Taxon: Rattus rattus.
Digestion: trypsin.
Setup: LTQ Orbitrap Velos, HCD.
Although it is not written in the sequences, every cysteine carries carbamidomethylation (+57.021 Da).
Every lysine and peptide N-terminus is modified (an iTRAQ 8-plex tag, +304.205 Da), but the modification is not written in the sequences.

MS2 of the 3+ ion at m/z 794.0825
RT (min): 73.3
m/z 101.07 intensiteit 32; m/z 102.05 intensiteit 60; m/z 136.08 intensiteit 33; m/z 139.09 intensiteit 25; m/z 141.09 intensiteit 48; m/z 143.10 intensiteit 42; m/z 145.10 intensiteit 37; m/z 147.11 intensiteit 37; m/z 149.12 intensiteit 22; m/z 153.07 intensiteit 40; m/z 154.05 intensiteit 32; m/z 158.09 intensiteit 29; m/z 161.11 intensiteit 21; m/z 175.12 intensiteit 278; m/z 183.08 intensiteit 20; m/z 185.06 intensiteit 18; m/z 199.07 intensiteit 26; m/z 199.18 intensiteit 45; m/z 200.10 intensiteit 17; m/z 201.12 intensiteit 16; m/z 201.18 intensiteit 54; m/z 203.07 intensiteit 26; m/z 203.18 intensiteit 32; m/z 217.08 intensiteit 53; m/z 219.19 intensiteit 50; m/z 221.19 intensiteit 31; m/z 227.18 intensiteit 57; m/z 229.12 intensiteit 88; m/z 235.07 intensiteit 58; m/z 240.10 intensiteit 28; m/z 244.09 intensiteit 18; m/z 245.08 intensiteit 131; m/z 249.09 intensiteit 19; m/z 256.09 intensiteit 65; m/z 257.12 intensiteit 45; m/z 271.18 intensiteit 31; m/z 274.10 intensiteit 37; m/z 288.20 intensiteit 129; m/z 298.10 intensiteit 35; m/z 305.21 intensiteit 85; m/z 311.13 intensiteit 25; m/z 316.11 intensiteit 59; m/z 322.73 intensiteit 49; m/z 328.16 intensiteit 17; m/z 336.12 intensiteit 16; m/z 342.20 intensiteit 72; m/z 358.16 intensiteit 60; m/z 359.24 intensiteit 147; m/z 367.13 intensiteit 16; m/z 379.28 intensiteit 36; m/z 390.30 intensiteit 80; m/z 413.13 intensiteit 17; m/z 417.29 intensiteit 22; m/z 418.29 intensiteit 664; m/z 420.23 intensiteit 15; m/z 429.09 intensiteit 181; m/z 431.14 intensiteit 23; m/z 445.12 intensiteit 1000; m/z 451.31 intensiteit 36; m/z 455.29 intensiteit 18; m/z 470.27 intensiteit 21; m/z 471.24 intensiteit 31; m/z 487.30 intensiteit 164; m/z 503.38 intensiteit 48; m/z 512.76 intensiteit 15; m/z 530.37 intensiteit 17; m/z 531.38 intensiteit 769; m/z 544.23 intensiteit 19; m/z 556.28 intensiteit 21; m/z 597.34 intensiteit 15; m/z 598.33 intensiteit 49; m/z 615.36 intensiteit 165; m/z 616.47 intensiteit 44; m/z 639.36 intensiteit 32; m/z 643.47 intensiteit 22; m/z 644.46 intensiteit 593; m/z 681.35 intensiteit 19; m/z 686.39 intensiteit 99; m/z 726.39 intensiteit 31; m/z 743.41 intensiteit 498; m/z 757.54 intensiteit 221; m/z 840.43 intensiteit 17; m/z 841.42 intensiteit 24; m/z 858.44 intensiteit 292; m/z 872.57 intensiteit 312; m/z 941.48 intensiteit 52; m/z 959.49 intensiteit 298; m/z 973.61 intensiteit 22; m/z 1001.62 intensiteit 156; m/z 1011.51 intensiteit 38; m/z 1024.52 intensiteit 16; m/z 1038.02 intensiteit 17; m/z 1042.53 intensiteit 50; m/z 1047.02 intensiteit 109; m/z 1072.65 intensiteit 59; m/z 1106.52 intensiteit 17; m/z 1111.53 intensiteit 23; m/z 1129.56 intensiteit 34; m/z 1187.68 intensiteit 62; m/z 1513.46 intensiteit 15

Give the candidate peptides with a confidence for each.
1) IIILDEADSM[Oxidation]TDGAQQALR, 99%

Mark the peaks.
101.07 imm Q; 102.05 imm E; 158.09 y1-NH3; 175.12 y1; 185.06 int(DS-H2O); 199.07 int(TD-H2O); 199.18 int(II-CO); 200.10 int(AQ); 201.12 int(LD-CO); 203.07 int(DS); 217.08 int(TD); 227.18 int(II); 229.12 int(LD); 235.07 int(SM[Oxidation]); 244.09 int(DGA); 245.08 int(DE); 249.09 int(M[Oxidation]T); 256.09 int(ADS-H2O); 257.12 int(QQ); 271.18 y2-NH3; 274.10 int(ADS); 288.20 y2; 298.10 int(DEA-H2O); 305.21 cleaved tag; 316.11 int(DEA); 328.16 int(AQQ); 336.12 int(SM[Oxidation]T); 342.20 int(ILD); 358.16 int(LDE); 359.24 y3; 390.30 a1; 418.29 b1; 431.14 int(DEAD); 455.29 int(IILD); 470.27 y4-NH3; 471.24 y9-H2O 2+; 487.30 y4; 503.38 a2; 531.38 b2; 598.33 y5-NH3; 615.36 y5; 616.47 a3; 644.46 b3; 686.39 y6; 726.39 y7-NH3; 743.41 y7; 757.54 b4; 840.43 y8-H2O; 858.44 y8; 872.57 b5; 941.48 y9-H2O; 959.49 y9; 973.61 a6; 1001.62 b6; 1042.53 y10-CH4SO; 1072.65 b7; 1106.52 y10; 1129.56 y11-CH4SO; 1187.68 b8

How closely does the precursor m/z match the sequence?
The error is -0.1 ppm, given a calculated m/z of 794.0826.